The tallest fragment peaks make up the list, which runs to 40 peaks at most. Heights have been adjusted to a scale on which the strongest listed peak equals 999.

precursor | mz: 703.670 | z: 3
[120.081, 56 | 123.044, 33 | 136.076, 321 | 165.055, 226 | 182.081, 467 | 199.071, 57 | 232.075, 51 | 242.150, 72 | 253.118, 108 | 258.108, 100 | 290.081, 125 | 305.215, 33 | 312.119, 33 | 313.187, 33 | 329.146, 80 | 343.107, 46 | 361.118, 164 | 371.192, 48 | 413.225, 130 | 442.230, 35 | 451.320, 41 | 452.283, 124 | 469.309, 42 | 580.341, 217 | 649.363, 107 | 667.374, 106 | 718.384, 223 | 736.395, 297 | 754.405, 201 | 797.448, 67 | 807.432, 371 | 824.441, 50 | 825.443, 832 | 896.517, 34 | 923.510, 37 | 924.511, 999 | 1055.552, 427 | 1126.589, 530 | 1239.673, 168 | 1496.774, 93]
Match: (+304.21)-FQSSAVMALQEAC(+57.02)EAY
How sure: 99%
Modified residues: a TMTpro tag on the N-terminus and carbamidomethylation on C13
Monoisotopic mass: 2107.9879 Da
Intensity explained: 88%
Backbone bonds with an ion: 12 of 15
Specificity: one end was not made by the enzyme
Order taken from the database: Q10-E11, A12-E14
Fragment matches: b(6) 924.511, b(5) 825.443, b(8) 1126.589, y(1) 182.081, b(7) 1055.552, b(5)-H2O 807.432, immonium Y 136.076, b(4)-H2O 736.395, b(2) 580.341, b(4) 754.405, b(9) 1239.673, internal EAC(+57.02) 361.118, internal C(+57.02)E 290.081, b(1) 452.283, y(2) 253.118, b(3)-H2O 649.363, b(3) 667.374, internal QE 258.108, b(11) 1496.774, internal QEA 329.146, internal LQ 242.150, a(5) 797.448, immonium F 120.081, internal AC(+57.02) 232.075, internal LQE 371.192, internal EAC(+57.02)-H2O 343.107, internal ALQE 442.230, a(6) 896.517, cleaved tag 305.215, internal ALQ 313.187

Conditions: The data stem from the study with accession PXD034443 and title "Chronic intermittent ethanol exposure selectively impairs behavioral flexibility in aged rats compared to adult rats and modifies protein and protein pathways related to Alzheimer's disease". Species sampled: Rattus norvegicus. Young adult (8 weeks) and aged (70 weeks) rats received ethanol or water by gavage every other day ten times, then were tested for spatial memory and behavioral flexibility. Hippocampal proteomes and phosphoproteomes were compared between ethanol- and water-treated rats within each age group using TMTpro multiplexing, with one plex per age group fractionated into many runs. Conditions of this sample: material: hippocampus; time: young adult (8 weeks old at start); tmt mix: ethanol gavage and water gavage rats; fraction: 23. For digestion, trypsin was used. Acquired on Q Exactive HF.